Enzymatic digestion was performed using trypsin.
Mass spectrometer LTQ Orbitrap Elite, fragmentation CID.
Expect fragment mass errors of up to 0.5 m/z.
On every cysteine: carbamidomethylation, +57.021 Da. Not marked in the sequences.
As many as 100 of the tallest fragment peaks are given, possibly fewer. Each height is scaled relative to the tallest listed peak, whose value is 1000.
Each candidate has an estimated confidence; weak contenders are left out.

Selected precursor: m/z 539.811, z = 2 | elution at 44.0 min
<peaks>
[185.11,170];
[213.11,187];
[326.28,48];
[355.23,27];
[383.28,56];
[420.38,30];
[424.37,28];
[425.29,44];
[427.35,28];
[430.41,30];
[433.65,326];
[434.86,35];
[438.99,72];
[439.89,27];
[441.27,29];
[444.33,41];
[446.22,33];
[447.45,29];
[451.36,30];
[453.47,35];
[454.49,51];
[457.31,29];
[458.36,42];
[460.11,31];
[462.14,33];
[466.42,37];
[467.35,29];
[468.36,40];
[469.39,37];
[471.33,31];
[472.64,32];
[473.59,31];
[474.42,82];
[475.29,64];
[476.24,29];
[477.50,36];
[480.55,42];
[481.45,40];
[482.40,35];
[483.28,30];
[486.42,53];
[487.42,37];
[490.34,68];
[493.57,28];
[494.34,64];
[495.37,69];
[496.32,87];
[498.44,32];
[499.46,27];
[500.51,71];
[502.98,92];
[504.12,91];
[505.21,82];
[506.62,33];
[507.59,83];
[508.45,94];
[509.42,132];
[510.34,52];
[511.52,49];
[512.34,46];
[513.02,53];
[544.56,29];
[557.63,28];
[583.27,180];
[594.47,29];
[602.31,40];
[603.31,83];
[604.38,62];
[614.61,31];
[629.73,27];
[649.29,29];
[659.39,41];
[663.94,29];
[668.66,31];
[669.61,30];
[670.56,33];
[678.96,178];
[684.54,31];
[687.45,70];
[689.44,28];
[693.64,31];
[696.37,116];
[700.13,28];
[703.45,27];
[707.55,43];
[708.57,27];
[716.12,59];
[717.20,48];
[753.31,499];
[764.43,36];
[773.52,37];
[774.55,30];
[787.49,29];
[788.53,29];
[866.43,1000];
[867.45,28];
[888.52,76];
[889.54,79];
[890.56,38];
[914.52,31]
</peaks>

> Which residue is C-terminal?
Lysine, symbol K.

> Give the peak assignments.
583.27 (y5) | 696.37 (y6) | 753.31 (y7) | 866.43 (y8) | 433.65 (y8++) | 213.11 (b2) | 326.28 (b3) | 383.28 (b4) | 496.32 (b5) | 659.39 (b6) | 914.52 (b9-H2O) | 185.11 (a2) | 355.23 (a4) | 867.45 (y8 isotope)

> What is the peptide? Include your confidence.
VIIGLYEGSK
How sure: secure, 99%

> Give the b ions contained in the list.
b2, b3, b4, b5 and b6.

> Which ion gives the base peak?
You are looking at y8 at m/z 866.43, which corresponds to the last 8 residues (IGLYEGSK), charge 1+.